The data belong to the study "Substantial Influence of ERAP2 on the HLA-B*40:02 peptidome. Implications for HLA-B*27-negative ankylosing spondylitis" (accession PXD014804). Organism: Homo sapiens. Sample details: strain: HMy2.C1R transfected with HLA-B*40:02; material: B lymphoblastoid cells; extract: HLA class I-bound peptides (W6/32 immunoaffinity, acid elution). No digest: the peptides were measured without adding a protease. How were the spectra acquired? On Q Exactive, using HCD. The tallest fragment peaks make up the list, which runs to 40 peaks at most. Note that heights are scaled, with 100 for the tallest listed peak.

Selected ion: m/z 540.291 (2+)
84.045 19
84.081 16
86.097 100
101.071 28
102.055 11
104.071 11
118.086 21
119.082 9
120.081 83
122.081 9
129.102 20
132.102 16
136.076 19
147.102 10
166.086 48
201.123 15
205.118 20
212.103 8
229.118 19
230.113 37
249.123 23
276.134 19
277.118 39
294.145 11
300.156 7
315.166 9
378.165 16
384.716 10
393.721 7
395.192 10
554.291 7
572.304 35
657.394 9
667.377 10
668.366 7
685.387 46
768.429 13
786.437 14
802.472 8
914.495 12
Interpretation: KENSLITQF
Probability correct: 0.99
Could also be: none
Modified residues: none | Formula: C48H78N12O16 | Theoretical neutral mass: 1078.5659 Da | Matched intensity: 76% | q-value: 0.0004 | Protein's organism: Homo sapiens | Observed mass: 1078.567 Da | Residues whose order the peaks leave open: K1-S4
Annotation:
84.05  immonium E-H2O
84.08  immonium K-NH3
86.10  immonium L/I
101.07  immonium Q
102.06  immonium E
120.08  immonium F
166.09  y1
201.12  internal SL
230.11  b4++
276.13  y2-H2O
277.12  y2-NH3
294.15  y2
315.17  internal NSL
378.17  y3-NH3
384.72  b7-H2O++
393.72  b7++
395.19  y3
554.29  b5-H2O
572.30  b5
657.39  a6
667.38  b6-H2O
668.37  b6-NH3
685.39  b6
768.43  b7-H2O
786.44  b7
914.50  b8